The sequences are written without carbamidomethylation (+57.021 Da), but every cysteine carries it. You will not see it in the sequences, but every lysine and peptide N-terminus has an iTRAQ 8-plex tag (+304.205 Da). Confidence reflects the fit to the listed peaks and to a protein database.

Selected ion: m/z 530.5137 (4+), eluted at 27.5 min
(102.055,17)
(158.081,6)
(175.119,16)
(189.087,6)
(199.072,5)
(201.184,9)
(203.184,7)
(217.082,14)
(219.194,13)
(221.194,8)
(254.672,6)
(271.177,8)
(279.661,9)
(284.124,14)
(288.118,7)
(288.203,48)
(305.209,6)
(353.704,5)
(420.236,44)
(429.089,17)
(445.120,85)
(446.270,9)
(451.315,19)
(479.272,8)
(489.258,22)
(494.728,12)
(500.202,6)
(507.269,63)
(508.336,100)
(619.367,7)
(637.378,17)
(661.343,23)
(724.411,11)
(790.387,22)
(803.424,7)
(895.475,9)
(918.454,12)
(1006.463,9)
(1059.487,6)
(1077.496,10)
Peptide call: DSPGETDAFGNSEGK
Certainty: high, 99%
Other candidates: none in contention
Matched intensity: 63% | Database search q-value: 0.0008 | Protein: Glutaminase kidney isoform, mitochondrial (Gls, P13264) | Location: 112-126 | Measured neutral mass: 2118.026 Da | Order taken from the database: P3-G4, T6-D7, G10-N11
Marked peaks: y(2) at 508.34, b(2) at 507.27, b(1) at 420.24, b(4) at 661.34, b(2)-H2O at 489.26, b(5) at 790.39, y(1) at 451.32, y(3) at 637.38, immonium E at 102.06, TD internal at 217.08, PGE internal at 284.12, y(4) at 724.41, b(8) at 1077.50, y(6) at 895.48, b(7) at 1006.46, a(2) at 479.27, GET internal at 288.12, y(3)-H2O at 619.37, PGETD internal at 500.20, y(2)^2+ at 254.67, b(8)-H2O at 1059.49, TD-CO internal at 189.09, tag ion at 305.21, TD-H2O internal at 199.07, y(4)-H2O^2+ at 353.70

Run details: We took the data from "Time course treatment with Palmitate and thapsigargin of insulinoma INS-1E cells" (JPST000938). Sample origin: Rattus rattus. The sample: material: INS-1E insulinoma cells; strain: INS-1E. Peptides were produced with trypsin as the protease. Spectra were recorded on LTQ Orbitrap Velos using HCD fragmentation.